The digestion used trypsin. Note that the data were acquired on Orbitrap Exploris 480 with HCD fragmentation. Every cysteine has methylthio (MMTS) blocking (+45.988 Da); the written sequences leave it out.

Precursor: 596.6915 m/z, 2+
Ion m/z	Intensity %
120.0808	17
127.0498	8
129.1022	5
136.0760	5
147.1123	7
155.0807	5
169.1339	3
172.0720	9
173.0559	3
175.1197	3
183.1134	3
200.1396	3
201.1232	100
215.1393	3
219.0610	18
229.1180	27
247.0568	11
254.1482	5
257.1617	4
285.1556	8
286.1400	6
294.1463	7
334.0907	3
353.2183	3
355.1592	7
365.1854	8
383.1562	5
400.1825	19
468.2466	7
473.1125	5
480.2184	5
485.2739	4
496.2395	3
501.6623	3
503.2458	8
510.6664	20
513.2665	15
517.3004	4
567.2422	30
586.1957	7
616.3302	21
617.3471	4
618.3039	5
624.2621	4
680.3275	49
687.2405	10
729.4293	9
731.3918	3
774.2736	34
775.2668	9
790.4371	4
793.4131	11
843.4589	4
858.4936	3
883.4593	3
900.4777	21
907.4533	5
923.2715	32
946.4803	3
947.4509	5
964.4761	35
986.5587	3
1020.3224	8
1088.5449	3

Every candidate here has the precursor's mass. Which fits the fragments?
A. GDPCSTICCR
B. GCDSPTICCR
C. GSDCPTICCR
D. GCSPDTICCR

Selected: A, GDPCSTICCR. Matched b and y ions by option: 9 for A, 4 for B, 4 for C and 4 for D.

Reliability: 99%
Peak assignments: [(173.0559, "b2"), (175.1197, "y1"), (473.1125, "y3"), (501.6623, "y8-H2O++"), (510.6664, "y8++"), (586.1957, "y4"), (687.2405, "y5"), (774.2736, "y6"), (923.2715, "y7"), (1020.3224, "y8")]